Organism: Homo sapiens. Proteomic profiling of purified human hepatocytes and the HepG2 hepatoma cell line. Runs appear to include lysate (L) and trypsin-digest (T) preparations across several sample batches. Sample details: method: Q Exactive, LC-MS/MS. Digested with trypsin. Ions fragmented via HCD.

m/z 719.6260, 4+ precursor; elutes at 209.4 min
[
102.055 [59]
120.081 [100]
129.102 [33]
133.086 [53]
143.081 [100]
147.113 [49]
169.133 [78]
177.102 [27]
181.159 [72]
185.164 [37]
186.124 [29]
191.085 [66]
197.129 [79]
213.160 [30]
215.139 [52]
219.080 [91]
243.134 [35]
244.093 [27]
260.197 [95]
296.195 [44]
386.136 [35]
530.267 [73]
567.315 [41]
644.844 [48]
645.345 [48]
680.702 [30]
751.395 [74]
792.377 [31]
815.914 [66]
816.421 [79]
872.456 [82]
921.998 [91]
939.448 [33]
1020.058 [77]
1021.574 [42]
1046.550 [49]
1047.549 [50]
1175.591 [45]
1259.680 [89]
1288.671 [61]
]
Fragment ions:
120.081 → immonium F
260.197 → y2
219.080 → b2
921.998 → y16++
872.456 → y15++
816.421 → y14++ iso1
197.129 → internal PV
169.133 → internal PV-CO
1020.058 → y18++
751.395 → y13++
191.085 → a2
815.914 → y14++
1288.671 → y11
102.055 → immonium E
215.139 → internal IT
1047.549 → y9 iso1
1046.550 → y9
147.113 → y1
645.345 → y11++ iso1
644.844 → y11++
1175.591 → y10
296.195 → internal PVV
185.164 → internal VI-CO
243.134 → internal IE
129.102 → y1-H2O
213.160 → internal VI
244.093 → internal EN
Sequences that fit:
1) SMITAGFEPVVIENVLEGDELRTDLK | 90%
Mods: none
Bond coverage: 11 of 25
Measured neutral mass: 2874.475 Da
Residues the ladder does not order: S1-M2, I3-E8, P9-V10, N14-V15, G18-D24